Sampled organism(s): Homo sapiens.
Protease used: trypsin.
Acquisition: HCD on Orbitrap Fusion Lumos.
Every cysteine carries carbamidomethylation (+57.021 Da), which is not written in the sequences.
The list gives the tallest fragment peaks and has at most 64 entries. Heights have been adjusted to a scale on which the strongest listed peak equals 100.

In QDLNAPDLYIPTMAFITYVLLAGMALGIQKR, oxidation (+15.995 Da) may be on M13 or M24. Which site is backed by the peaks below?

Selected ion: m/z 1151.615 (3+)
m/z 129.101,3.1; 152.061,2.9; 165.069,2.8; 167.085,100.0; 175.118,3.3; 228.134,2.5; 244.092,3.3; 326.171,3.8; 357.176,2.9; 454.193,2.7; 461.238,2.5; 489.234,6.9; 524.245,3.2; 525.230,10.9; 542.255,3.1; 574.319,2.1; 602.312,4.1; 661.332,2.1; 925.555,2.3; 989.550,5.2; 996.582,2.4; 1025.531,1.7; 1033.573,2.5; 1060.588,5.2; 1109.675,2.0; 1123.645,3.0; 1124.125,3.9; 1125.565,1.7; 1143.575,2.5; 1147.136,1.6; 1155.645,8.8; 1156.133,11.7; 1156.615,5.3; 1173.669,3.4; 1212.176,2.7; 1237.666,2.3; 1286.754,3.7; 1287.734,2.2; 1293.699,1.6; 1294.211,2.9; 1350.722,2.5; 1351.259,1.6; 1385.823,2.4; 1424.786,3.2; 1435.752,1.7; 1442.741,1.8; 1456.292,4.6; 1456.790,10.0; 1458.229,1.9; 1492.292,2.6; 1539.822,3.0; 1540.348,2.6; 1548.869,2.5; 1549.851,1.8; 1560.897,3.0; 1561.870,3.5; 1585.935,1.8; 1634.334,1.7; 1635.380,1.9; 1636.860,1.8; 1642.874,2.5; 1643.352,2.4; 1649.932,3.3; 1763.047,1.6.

ion(s): y9 at 989.550, y10 at 1060.588 and y12 at 1286.754 | fits: M24 | does not fit: M13. The modification is located at M24, i.e. QDLNAPDLYIPTMAFITYVLLAGM(+15.99)ALGIQKR.

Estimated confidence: confident, 99%
Annotation: 175.118 [y1], 989.550 [y9], 1060.588 [y10], 1173.669 [y11], 1286.754 [y12], 1385.823 [y13], 1649.932 [y15], 1212.176 [y22++], 1293.699 [y23++], 1456.292 [y26++], 244.092 [b2], 357.176 [b3], 542.255 [b5], 925.555 [y9-CH4SO], 1109.675 [y11-CH4SO], 1585.935 [y15-CH4SO], 1539.822 [y28-H2O++], 454.193 [b4-NH3], 524.245 [b5-H2O], 525.230 [b5-NH3], 326.171 [internal PDL], 489.234 [internal PDLY], 602.312 [internal PDLYI], 661.332 [internal PTMAFI], 1294.211 [y23++ 13C], 1456.790 [y26++ 13C]